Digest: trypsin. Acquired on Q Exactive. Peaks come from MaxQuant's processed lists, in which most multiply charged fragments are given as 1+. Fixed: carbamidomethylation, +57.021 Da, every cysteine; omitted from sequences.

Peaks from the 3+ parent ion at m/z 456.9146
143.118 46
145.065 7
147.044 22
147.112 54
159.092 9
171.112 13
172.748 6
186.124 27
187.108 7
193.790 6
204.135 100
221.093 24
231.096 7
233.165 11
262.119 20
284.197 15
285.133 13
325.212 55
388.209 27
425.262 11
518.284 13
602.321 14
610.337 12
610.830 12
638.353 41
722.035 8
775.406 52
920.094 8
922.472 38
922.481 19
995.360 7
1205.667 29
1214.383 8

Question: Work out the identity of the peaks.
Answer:
- 143.118: internal-GL-CO
- 147.112: y1
- 171.112: internal-GL
- 186.124: y2-H2O
- 187.108: y2-NH3
- 204.135: y2
- 221.093: b2
- 284.197: internal-GLL
- 285.133: internal-FH
- 388.209: y7^2+
- 518.284: y9^2+
- 638.353: y6
- 775.406: y7
- 922.481: y8
- 1205.667: y11

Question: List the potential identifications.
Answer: YGLLFHSSFIGK
Match confidence: very strong, 99%

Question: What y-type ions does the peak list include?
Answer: y1, y2, y6, y7, y8, y9 and y11.

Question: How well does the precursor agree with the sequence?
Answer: Calculation gives m/z 456.9152, hence an error of -1.3 ppm.